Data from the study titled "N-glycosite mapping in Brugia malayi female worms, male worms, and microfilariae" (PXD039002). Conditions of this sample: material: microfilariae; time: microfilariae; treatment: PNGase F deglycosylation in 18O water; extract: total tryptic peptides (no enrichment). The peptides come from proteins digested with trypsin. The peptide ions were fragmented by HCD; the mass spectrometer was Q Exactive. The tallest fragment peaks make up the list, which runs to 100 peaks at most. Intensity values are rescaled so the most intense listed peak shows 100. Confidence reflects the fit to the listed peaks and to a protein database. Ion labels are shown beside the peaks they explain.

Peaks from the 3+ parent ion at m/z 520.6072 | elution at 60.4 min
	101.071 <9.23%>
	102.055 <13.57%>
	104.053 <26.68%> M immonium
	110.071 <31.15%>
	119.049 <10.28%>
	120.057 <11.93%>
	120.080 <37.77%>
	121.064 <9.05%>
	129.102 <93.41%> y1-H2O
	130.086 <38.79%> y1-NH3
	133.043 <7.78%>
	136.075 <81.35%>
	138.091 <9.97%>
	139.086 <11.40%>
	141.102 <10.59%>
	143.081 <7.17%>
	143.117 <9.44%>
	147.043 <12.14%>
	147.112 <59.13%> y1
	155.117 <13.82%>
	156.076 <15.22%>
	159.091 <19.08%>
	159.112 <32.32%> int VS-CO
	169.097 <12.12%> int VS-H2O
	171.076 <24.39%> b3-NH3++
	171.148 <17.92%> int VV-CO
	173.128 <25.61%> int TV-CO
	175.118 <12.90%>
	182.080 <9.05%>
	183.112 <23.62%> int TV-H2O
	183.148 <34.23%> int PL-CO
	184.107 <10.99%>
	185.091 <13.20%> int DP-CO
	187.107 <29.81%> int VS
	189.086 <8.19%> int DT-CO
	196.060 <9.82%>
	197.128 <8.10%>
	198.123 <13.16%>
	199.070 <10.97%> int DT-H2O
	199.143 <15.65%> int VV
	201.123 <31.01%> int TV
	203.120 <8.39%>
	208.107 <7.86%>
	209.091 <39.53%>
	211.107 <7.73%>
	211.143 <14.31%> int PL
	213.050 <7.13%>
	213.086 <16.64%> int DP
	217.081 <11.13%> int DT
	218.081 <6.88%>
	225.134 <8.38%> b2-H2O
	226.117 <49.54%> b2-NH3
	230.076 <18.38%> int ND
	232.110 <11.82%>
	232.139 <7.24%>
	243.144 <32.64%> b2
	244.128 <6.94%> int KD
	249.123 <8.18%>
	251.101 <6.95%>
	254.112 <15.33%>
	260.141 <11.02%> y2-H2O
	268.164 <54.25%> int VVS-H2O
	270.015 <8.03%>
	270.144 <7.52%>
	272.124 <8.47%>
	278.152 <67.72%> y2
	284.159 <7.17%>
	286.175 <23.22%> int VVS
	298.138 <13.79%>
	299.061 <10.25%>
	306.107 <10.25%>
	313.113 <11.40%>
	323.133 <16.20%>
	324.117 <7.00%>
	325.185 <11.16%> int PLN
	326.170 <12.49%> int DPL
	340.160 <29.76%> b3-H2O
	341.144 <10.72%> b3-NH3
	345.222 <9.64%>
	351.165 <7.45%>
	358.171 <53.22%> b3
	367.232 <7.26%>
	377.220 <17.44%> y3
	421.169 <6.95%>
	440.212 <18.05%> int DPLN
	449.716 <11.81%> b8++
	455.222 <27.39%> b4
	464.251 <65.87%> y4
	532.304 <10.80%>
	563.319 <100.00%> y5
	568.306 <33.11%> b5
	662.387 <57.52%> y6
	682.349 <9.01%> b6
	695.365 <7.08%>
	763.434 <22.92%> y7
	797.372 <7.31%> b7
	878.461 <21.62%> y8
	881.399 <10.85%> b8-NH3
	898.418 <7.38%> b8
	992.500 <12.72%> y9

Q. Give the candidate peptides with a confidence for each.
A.
#1 NKDPLNDTVVSVMK, 99%

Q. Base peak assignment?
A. m/z: 563.319 | Ion: y5 | Description: the last 5 residues (VSVMK), charge 1+

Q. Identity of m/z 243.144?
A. The peak at m/z 243.144 is b2: the first 2 residues (NK), charge 1+.

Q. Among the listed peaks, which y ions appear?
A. y1, y2, y3, y4, y5, y6, y7, y8 and y9.

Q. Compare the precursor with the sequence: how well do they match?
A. The expected m/z is 520.6081, making the error -1.7 ppm.